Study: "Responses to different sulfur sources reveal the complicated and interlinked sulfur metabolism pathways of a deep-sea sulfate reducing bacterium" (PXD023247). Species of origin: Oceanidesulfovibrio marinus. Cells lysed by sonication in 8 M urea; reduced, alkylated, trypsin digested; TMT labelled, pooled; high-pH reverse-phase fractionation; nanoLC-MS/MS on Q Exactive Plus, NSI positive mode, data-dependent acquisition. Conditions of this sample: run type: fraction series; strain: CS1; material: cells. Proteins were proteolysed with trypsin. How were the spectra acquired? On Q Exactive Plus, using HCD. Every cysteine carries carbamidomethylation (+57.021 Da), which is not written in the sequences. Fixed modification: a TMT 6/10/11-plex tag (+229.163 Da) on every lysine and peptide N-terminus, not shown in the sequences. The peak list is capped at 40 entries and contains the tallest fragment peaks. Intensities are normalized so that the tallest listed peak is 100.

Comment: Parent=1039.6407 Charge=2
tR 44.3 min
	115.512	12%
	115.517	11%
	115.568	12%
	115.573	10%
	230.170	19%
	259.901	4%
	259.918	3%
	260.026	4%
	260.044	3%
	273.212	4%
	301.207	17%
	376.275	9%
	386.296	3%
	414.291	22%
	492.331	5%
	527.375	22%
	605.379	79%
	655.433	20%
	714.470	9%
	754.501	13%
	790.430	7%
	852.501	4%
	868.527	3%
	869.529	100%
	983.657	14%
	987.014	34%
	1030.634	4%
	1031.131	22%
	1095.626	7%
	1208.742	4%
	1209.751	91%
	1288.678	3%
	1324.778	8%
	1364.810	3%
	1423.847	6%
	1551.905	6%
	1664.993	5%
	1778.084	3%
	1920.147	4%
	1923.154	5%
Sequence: ALLQVDPELRPQLK (0.99)
Calculated mass: 2077.2665 Da | Mass error: +0.2 ppm | Bond coverage: 9 of 13 | Source protein: Small ribosomal subunit protein uS9 (rpsI, A0A6P1ZQ56) | Location: 86-99 | Taxon: Oceanidesulfovibrio marinus | Neutral mass: 2077.267 Da | Residues the ladder does not order: P7-E8, L9-R10, P11-L13
Identified fragments:
y1	376.28
y4	714.47
y6	983.66
y8	1209.75
y8++	605.38
y9	1324.78
y10	1423.85
y11	1551.91
y12	1664.99
y13	1778.08
b1	301.21
b2	414.29
b3	527.38
b4	655.43
b5	754.50
b6	869.53
b8	1095.63
b10	1364.81
b6-NH3	852.50
a1	273.21
a2	386.30
prec-H2O++	1030.63
prec-NH3++	1031.13
cleaved tag	230.17